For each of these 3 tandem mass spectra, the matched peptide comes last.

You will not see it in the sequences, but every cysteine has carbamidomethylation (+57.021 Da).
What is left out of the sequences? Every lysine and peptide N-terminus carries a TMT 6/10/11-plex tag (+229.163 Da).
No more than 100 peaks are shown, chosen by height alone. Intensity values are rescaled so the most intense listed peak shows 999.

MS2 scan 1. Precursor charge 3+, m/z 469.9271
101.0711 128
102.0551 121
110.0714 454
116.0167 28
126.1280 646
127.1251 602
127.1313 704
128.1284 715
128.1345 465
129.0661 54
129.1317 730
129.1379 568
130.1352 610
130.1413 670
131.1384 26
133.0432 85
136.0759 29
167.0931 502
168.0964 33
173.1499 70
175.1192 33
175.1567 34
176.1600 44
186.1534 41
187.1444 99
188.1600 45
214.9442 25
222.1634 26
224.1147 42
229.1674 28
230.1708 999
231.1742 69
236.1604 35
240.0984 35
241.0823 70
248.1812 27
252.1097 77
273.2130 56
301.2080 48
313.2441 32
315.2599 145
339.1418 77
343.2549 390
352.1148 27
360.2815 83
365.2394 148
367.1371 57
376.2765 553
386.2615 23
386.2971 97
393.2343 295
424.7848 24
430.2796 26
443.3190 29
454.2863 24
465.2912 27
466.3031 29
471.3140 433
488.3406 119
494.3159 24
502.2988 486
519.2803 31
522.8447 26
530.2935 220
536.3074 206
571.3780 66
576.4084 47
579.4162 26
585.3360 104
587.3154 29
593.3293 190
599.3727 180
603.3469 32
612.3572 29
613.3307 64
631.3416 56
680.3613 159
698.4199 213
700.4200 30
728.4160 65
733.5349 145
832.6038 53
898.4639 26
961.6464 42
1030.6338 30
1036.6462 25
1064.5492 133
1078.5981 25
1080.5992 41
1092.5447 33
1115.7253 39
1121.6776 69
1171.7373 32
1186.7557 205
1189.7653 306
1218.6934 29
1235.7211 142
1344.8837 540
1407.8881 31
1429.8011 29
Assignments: whole tag (230.1708) | tag reporter (129.1317) | tag reporter (128.1284) | tag reporter (127.1313) | tag reporter (130.1413) | tag reporter (126.1280) | tag reporter (130.1352) | tag reporter (127.1251) | tag reporter (129.1379) | y1 (376.2765) | tag reporter (128.1345) | b1 (343.2549) | y2 (536.3074) | y3 (593.3293) | b3 (599.3727) | y4 (680.3613) | a1 (315.2599) | Imm-Q (101.0711) | Imm-E (102.0551) | Imm-C(cam) (133.0432) | whole tag M+1 (231.1742) | a3 (571.3780) | b4 (728.4160) | y2-NH3 (519.2803) | a4 (700.4200) | a2 (443.3190) | tag reporter (131.1384) | b2-NH3 (454.2863)
Call: IQQESGCK (99%)
Mods: only the fixed ones
Species: Homo sapiens

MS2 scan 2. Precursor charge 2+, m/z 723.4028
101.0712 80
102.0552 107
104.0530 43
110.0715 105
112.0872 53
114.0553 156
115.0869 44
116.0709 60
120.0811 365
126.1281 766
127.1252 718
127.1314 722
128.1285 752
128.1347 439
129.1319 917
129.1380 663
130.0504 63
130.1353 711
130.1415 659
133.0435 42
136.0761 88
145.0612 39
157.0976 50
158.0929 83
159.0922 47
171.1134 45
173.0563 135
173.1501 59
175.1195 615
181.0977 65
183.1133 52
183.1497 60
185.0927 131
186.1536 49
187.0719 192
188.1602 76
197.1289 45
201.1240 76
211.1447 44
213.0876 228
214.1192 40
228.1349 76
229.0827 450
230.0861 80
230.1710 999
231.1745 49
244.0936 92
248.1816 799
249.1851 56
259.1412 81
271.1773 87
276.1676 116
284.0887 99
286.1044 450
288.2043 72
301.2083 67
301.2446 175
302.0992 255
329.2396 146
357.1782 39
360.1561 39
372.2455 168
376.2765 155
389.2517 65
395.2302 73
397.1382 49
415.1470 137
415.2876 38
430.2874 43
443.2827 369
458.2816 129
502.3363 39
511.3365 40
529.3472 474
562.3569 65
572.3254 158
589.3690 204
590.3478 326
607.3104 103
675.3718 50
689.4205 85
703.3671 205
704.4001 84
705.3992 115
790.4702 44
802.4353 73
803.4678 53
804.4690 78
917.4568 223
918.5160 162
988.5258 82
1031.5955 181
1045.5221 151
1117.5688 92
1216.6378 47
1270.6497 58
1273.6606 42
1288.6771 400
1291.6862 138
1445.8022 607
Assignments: whole tag (230.1710) | tag reporter (129.1319) | tag reporter (126.1281) | tag reporter (128.1285) | tag reporter (127.1314) | tag reporter (127.1252) | tag reporter (130.1353) | tag reporter (129.1380) | tag reporter (130.1415) | y1 (175.1195) | p (1445.8022) | y4 (529.3472) | tag reporter (128.1347) | b6 (917.4568) | b4 (703.3671) | a1 (301.2446) | b3 (572.3254) | b7 (1045.5221) | b1 (329.2396) | b2 (458.2816) | Imm-E (102.0552) | y9 (1117.5688) | y2-NH3 (271.1773) | y1-NH3 (158.0929) | y8 (988.5258) | Imm-Q (101.0712) | b5 (802.4353) | y2 (288.2043) | Imm-R-NH3 (112.0872) | a4 (675.3718) | whole tag M+1 (231.1745) | a2 (430.2874) | Imm-M (104.0530) | y4-H2O (511.3365) | internal-DQL (357.1782)
Call: VENMVDQLLR (99%)
Mods: only the fixed ones
Species: Homo sapiens

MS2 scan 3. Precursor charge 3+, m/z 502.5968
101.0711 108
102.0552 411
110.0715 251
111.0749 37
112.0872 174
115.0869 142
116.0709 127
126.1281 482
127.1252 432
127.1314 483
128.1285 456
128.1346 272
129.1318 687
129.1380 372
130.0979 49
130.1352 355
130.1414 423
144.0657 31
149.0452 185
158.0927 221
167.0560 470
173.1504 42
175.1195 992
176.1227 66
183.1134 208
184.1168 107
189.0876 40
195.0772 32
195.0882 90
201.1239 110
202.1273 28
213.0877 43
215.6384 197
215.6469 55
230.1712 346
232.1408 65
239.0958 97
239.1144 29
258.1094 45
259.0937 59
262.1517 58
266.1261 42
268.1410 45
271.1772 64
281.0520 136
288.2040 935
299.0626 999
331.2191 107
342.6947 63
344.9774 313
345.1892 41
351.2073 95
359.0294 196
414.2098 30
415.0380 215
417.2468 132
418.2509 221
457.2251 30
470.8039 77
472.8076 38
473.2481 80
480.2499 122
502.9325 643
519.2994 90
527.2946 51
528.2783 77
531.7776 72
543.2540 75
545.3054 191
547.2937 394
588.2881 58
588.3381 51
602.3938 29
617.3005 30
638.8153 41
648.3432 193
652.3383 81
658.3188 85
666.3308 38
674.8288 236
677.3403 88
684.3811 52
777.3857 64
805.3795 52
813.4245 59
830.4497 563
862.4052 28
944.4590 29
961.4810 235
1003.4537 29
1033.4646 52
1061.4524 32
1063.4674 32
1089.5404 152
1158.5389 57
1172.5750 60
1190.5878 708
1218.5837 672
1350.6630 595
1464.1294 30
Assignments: y1 (175.1195) | y2 (288.2040) | a8 (1190.5878) | tag reporter (129.1318) | b8 (1218.5837) | y6 (830.4497) | tag reporter (127.1314) | tag reporter (126.1281) | tag reporter (128.1285) | tag reporter (127.1252) | tag reporter (130.1414) | Imm-E (102.0552) | b3 (547.2937) | tag reporter (129.1380) | tag reporter (130.1352) | whole tag (230.1712) | tag reporter (128.1346) | b6 (961.4810) | y1-NH3 (158.0927) | b2 (418.2509) | y4 (545.3054) | Imm-R-NH3 (112.0872) | b7 (1089.5404) | y3 (417.2468) | y7++ (480.2499) | Imm-Q (101.0711) | b1 (331.2191) | y5++ (351.2073) | a3 (519.2994) | y4-NH3 (528.2783) | internal-EERQ (543.2540) | y1 M+1 (176.1227) | y2-NH3 (271.1772) | a5 (777.3857) | y5-NH3++ (342.6947) | internal-EE (259.0937) | y6-NH3 (813.4245) | y9++ (588.2881) | y9-NH3 (1158.5389) | b5 (805.3795) | y5-NH3 (684.3811) | y4-H2O (527.2946) | internal-QE (258.1094) | b9++ (666.3308) | internal-ERQ (414.2098) | b6-NH3 (944.4590)
Call: TSEEERQEIR (99%)
Mods: only the fixed ones
Species: Homo sapiens

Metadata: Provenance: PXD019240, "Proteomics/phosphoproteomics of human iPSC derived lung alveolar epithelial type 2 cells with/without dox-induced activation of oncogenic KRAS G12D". Organism of origin: Homo sapiens. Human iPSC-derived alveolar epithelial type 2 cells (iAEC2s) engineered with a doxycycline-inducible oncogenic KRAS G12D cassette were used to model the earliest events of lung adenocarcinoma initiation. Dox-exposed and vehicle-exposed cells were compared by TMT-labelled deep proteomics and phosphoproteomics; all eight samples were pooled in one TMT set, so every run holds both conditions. Enzyme used for proteolysis: trypsin. Spectrometer: Q Exactive HF-X. These are deconvoluted peaks, so an ion of higher charge, the precursor included, can appear at its 1+ m/z.